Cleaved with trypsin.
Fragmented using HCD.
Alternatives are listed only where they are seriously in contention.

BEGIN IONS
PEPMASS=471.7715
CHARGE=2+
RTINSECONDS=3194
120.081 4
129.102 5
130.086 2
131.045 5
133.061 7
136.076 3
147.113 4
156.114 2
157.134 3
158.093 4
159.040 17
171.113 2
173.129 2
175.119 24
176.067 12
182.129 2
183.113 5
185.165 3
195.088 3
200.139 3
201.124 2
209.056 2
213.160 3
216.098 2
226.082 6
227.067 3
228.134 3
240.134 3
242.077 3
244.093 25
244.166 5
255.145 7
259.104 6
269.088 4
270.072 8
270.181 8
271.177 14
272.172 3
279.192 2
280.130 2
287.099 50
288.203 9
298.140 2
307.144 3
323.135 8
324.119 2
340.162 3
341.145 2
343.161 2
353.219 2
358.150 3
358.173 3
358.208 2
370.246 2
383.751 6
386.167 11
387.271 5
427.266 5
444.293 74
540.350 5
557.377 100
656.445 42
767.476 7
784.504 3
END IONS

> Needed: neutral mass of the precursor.
941.528 Da, found by subtracting 1.00728 from the m/z and multiplying the difference by 2.

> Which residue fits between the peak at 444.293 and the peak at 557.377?
The two peaks differ by 113.084; this matches leucine or isoleucine (L/I), residue mass 113.084.

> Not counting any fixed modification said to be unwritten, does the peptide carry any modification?
Yes. What should be reported: carbamylation on the N-terminus.

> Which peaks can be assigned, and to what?
175.119: y1+; 288.203: y2+; 387.271: y3+; 444.293: y4+; 557.377: y5+; 279.192: y5++; 656.445: y6+; 784.504: y7+; 159.040: b1+; 287.099: b2+; 386.167: b3+; 158.093: y1-NH3+; 271.177: y2-NH3+; 370.246: y3-NH3+; 427.266: y4-NH3+; 540.350: y5-NH3+; 767.476: y7-NH3+; 269.088: b2-H2O+; 270.072: b2-NH3+; 131.045: a1+; 259.104: a2+; 358.173: a3+; 171.113: internal LG; 185.165: internal VL-CO; 200.139: internal QV-CO; 213.160: internal VL; 228.134: internal QV; 270.181: internal VLG

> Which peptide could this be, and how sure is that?
[Carbamyl]-DQVLGVLR, secure, 99%

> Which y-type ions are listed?
y1, y2, y3, y4, y5, y6 and y7.